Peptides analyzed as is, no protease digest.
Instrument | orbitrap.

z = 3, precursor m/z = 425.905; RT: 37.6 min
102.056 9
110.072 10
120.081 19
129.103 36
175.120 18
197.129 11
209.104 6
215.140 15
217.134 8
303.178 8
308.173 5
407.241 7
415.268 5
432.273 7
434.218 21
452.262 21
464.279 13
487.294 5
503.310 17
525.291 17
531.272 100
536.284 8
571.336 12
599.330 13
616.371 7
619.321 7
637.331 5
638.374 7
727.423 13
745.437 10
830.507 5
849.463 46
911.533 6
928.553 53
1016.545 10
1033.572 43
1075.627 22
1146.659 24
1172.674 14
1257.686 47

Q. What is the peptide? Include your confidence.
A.
1. ELARFKPMQR: 0.99

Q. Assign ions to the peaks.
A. y4 at 531.272, y8 at 1033.572, y9 at 1146.659, y3 at 434.218, b4-H2O at 452.262, F immonium at 120.081, y1 at 175.120, internal-ARFK at 503.310, a2 at 215.140, b6-H2O at 727.423, b5-H2O at 599.330, y8-NH3 at 1016.545, b6 at 745.437, a1 at 102.056, y2 at 303.178, internal-RFK at 432.273

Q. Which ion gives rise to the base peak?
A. The peak at m/z 531.272 is the ion y4, which here means the last 4 residues (PMQR), charge 1+.